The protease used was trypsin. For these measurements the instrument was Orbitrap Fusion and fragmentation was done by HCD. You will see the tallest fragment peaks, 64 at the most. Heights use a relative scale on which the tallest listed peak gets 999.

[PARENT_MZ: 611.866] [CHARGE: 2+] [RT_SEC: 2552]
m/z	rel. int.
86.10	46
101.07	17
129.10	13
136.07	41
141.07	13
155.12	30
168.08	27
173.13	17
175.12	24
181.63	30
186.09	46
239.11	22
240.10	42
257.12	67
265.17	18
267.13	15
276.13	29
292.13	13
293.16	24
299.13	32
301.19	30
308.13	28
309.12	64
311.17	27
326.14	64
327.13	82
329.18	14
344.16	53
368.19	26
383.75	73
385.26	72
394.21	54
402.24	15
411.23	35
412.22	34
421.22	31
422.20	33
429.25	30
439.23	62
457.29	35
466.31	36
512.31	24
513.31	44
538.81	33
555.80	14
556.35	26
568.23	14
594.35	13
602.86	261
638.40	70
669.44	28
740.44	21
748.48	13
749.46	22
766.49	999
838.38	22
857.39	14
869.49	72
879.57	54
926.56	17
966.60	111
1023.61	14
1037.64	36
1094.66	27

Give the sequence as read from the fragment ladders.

Neutral mass 1221.717 Da (precursor m/z 611.866, 2+).

The y ladder begins at 19.018 (water plus a proton) and is read from the C-terminus:
y(n) 301.19: +282.17 = an unassigned stretch
y(n) 457.29: +156.10 = R
y(n) 556.35: +99.06 = V
y(n) 669.44: +113.09 = L/I
y(n) 766.49: +97.05 = P
y(n) 879.57: +113.08 = L/I
y(n) 966.60: +87.03 = S
y(n) 1037.64: +71.04 = A
y(n) 1094.66: +57.02 = G
Taking the last y ion from MH+ leaves 128.06 = Q

The b series goes from the N-terminus, and its starting value is a proton (1.007):
b2 186.09: +185.08 = possibly A + N, or G + Q (order not shown)
b3 257.12: +71.03 = A
b4 344.16: +87.04 = S

The steps fix QGASLPLVR[282.17], where a mass stands for residues that they leave open. I and L are not distinguished.

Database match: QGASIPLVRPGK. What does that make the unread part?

282.17: PGK, 282.169 by calculation
The whole peptide comes to 1221.719 Da, against 1221.717 measured.

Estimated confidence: very strong, 99%
Assigned peaks:
ion	m/z
y3	301.19
y4	457.29
y5	556.35
y6	669.44
y7	766.49
y7 2+	383.75
y8	879.57
y9	966.60
y10	1037.64
y11	1094.66
b2	186.09
b3	257.12
b4	344.16
b11 2+	538.81
y1-H2O	129.10
y7-NH3	749.46
b2-H2O	168.08
b3-H2O	239.11
b3-NH3	240.10
b4-H2O	326.14
b4-NH3	327.13
b5-H2O	439.23
a1	101.07
parent-H2O 2+	602.86
internal GASI	329.18
internal PLVR	466.31
immonium L/I	86.10